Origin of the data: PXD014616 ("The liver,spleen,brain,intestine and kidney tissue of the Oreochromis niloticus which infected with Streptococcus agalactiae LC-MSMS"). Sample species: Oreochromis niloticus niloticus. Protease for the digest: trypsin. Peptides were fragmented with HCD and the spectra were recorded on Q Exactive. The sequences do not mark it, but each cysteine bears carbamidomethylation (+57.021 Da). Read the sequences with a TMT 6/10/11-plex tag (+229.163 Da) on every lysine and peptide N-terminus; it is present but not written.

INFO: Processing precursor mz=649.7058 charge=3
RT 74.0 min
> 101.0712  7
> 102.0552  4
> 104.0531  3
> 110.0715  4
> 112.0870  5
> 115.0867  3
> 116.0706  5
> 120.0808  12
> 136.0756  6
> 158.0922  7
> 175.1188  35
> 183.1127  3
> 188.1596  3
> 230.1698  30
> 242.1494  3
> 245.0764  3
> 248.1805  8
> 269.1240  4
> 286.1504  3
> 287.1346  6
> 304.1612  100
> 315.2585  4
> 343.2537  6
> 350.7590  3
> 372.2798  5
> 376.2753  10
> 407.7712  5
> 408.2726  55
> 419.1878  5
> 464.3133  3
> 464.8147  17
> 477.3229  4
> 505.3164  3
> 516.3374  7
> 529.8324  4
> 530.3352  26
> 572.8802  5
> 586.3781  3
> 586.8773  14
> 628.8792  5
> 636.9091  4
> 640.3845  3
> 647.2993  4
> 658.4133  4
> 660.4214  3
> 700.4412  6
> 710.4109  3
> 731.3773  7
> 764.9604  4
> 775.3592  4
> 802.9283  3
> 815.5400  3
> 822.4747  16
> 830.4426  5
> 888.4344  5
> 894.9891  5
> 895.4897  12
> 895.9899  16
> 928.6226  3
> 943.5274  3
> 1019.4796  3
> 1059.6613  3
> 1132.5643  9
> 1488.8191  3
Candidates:
  LKDLMLQVEDER	0.99
Modified residues: only the fixed ones
Calculated mass: 1946.0912 Da
Precursor error: +2.2 ppm
Intensity explained: 71%
Cleavages seen: 11 of 11
Protein: Myosin, heavy chain 11a, smooth muscle (MYH11, A0A669CGZ8)
Measured neutral mass: 1946.096 Da
Annotated peaks: Imm-Q (101.07), Imm-E (102.06), Imm-M (104.05), Imm-R-17 (112.09), y1-17 (158.09), y1 (175.12), tag ion (230.17), int. LQ (242.15), int. ED (245.08), y2-18 (286.15), y2-17 (287.13), y2 (304.16), a1 (315.26), b1 (343.25), b2^2 (350.76), b3^2 (408.27), y3 (419.19), b4^2 (464.81), b5^2 (530.34), int. KDL (586.38), b6^2 (586.88), y5 (647.30), b8^2 (700.44), b9^2 (764.96), y6 (775.36), y11^2 (802.93), b3 (815.54), b10^2 (822.47), y7 (888.43), b4 (928.62), y8 (1019.48), b5 (1059.66), y9 (1132.56)